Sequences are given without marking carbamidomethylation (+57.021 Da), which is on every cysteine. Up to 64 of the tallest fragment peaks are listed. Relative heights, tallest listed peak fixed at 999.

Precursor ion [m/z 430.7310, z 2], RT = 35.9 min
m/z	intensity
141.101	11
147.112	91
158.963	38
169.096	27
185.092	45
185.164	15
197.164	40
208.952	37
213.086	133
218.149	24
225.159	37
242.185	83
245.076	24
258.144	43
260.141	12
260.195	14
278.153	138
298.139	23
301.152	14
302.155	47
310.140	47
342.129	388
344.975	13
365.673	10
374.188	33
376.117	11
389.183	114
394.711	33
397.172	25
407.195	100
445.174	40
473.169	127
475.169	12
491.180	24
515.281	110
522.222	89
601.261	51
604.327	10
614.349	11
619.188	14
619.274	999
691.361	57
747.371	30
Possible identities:
1. LKPDEMK	99%
Formula: C37H65N9O12S | Calculated monoisotopic mass: 859.4473 Da | Error: +0.1 ppm | Bonds covered: 6 of 6 | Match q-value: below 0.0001
Assignments: y1 147.112; y2 278.153; y3 407.195; y4 522.222; y5 619.274; y5 2+ 310.140; y6 747.371; y6 2+ 374.188; b2 242.185; y2-H2O 260.141; y3-H2O 389.183; y5-H2O 601.261; y6-NH3 2+ 365.673; b2-NH3 225.159; internal PD-CO 185.092; internal PD 213.086; internal DE 245.076; internal PDE 342.129; internal DEM 376.117; internal PDEM 473.169

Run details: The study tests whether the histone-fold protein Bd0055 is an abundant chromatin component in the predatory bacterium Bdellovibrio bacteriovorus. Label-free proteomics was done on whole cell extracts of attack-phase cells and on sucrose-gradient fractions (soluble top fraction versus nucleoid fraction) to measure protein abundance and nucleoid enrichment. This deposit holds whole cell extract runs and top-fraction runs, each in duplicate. Digest: trypsin. Fragmentation method: HCD.